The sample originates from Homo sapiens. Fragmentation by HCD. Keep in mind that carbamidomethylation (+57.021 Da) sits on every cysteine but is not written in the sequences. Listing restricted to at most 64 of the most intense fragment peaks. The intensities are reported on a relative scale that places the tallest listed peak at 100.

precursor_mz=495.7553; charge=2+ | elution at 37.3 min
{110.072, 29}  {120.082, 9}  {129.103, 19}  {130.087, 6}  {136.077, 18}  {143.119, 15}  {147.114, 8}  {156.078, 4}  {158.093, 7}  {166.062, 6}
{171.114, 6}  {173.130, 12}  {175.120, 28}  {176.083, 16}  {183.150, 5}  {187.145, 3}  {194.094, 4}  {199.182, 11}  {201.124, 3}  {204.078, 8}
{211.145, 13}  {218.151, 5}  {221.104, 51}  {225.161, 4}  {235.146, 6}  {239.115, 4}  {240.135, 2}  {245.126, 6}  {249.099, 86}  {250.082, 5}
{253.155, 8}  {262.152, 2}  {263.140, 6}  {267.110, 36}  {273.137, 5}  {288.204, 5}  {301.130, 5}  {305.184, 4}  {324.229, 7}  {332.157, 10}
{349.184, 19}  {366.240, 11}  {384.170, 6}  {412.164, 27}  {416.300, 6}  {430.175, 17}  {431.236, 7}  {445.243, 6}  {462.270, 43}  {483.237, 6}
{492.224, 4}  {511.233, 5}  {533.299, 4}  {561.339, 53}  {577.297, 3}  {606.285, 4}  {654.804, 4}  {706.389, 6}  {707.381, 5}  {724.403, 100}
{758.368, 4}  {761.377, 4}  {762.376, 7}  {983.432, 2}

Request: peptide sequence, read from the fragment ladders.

For precursor m/z 495.7553 and charge 2+: neutral mass 989.496 Da.

y series, read from the C-terminus, starting from water plus a proton (19.018):
y1 175.120: +156.102 = R
y2 262.152: +87.032 = S
y3 349.184: +87.032 = S
y4 462.270: +113.086 = L/I
y5 561.339: +99.069 = V
y6 724.403: +163.064 = Y
From the last y ion to the whole peptide (MH+): 266.10 = a gap that may be E + H (this step gives no order)

Beginning at a proton (1.007), read the b ions from the N-terminus:
b2 267.110: +266.103 = a gap that may be E + H (this step gives no order)
b3 430.175: +163.065 = Y

Partial sequence: (266.103 Da)YVLSSR. Each L may be isoleucine.

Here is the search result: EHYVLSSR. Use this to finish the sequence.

266.103 Da is EH, whose residues add up to 266.102.
The peptide's calculated mass is 989.493 Da.

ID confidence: secure, 99%
Ions assigned:
y_1: 175.120
y_2: 262.152
y_3: 349.184
y_4: 462.270
y_5: 561.339
y_6: 724.403
y_7^2: 431.236
b_2: 267.110
b_3: 430.175
y_1-17: 158.093
y_2-17: 245.126
y_3-17: 332.157
y_4-17: 445.243
y_6-18: 706.389
y_6-17: 707.381
b_2-18: 249.099
b_3-18: 412.164
b_4-18: 511.233
a_2: 239.115
internal LS-28: 173.130
internal LS: 201.124
internal YV-28: 235.146
internal YV: 263.140
internal HY-28: 273.137
internal HY: 301.130
imm(H): 110.072
imm(Y): 136.077